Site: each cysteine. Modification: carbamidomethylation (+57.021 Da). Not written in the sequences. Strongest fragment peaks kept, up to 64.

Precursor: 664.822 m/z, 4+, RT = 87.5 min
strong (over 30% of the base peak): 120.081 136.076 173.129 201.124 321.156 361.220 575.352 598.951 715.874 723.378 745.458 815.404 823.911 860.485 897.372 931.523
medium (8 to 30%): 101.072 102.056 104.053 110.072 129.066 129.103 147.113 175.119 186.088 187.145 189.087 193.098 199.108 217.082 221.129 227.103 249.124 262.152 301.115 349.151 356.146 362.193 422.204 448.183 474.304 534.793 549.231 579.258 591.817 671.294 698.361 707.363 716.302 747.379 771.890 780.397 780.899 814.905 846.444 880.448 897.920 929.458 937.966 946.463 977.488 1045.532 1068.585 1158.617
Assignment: GAGYTFGQDISETFNHAN[Deamidated]GLTLVSR, 0.99
Elemental formula: C116H174N32O40
Calculated mass: 2655.2565 Da
Explained intensity: 74%
Measured neutral mass: 2655.259 Da
Residues whose order the peaks leave open: G1-A2, T5-Q8, T13-F14, G19-L20
Explained peaks: a2 101.072 | imm. E 102.056 | imm. H 110.072 | imm. F 120.081 | b2 129.066 | imm. Y 136.076 | int IS-CO 173.129 | y1 175.119 | b3 186.088 | int SE-CO 189.087 | int IS 201.124 | int SE 217.082 | int TF-CO 221.129 | int TF 249.124 | y2 262.152 | int GQD 301.115 | a4 321.156 | b4 349.151 | y3 361.220 | int FGQD 448.183 | y4 474.304 | y10++ 534.793 | y5 575.352 | b6-H2O 579.258 | y11++ 591.817 | y13-NH3++ 707.363 | y13++ 715.874 | y7 745.458 | y14-NH3++ 771.890 | y14++ 780.397 | y14++ isotope 780.899 | y15-H2O++ 814.905 | y15-NH3++ 815.404 | y15++ 823.911 | y8 860.485 | y16++ 880.448 | b9 897.372 | y17-NH3++ 929.458 | y9 931.523 | y17++ 937.966 | y10 1068.585

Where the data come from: The sample was taken from Homo sapiens. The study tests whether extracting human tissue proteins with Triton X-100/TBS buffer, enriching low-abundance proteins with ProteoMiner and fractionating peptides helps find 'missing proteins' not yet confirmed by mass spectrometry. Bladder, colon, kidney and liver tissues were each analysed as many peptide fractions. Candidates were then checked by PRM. Experimental condition: material: kidney tissue; method: LC-MS/MS, Q Exactive HF. Digest: trypsin. Fragmentation technique: HCD.